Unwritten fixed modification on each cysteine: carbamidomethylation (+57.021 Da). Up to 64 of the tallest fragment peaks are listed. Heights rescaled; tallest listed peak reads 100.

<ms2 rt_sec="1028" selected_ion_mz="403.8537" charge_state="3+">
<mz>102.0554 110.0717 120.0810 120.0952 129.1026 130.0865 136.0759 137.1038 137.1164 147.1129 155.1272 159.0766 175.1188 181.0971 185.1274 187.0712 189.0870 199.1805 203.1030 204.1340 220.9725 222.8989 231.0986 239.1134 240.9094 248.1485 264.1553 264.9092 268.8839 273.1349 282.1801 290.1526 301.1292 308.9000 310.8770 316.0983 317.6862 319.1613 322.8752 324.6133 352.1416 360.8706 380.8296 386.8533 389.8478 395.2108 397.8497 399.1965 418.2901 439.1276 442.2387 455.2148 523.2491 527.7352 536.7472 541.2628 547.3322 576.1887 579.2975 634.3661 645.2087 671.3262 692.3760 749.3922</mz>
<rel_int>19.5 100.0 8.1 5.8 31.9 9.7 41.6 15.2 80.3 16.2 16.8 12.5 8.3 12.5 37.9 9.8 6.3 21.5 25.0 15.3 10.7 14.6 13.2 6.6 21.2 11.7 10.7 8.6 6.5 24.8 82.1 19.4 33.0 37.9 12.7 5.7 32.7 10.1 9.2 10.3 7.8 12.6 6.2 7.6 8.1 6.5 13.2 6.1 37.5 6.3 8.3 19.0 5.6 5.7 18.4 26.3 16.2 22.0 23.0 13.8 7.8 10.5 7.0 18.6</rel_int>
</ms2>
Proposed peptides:
- HYCTVMVDGK: 98%
PTMs: only the fixed ones; Error: +6.2 ppm; Precursor neutral mass: 1208.539 Da
Peak labels:
mz,ion
110.0717,imm(H)
129.1026,y1-18
130.0865,y1-17
136.0759,imm(Y)
147.1129,y1
204.1340,y2
273.1349,a2
301.1292,b2
319.1613,y3
397.8497,prec-18(3+)
455.2148,y8(2+)
527.7352,y9-18(2+)
536.7472,y9(2+)
749.3922,y7

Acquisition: The sample was obtained from Homo sapiens. The sample: material: formalin-fixed paraffin-embedded tumor tissue; clinical group: diffuse large B-cell lymphoma; mixed: patient tumor and super-SILAC cell line standard; extract: tryptic peptides, strong anion exchange fractionation. Fragmentation was carried out by HCD.